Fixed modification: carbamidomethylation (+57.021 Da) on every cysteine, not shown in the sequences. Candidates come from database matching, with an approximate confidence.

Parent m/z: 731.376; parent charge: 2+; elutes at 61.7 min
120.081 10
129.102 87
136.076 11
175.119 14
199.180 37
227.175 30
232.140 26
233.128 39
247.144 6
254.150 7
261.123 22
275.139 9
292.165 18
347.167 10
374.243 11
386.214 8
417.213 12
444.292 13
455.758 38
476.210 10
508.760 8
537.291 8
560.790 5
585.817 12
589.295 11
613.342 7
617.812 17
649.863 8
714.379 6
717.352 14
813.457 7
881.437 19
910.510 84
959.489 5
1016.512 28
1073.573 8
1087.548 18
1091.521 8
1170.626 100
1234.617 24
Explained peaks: 120.081: imm. F | 175.119: y1 | 254.150: b3-18 | 1091.521: y9
Leading candidate: ITGVNNNDFQIAR, tentative
Observed mass: 1460.737 Da
Probably co-isolated: YKPYPSINLPNR (2+), giving 292.165: b2 | 386.214: y3 | 613.342: y5 | 813.457: y7 | 910.510: y8 | 1073.573: y9 | 1170.626: y10

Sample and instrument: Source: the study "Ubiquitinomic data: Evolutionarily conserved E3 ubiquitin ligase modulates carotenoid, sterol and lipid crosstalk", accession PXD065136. The sample is from Phaffia rhodozyma. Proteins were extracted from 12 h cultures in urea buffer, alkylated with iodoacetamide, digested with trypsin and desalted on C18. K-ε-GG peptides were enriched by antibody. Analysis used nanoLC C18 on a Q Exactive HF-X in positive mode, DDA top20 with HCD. Sample details: strain: CBS 6938; genotype: wild type; material: cells; time: 12 h culture; extract: K-ε-GG ubiquitin remnant peptide enrichment. The proteins were cleaved with trypsin. The instrument was Q Exactive HF-X, and the fragmentation method was HCD.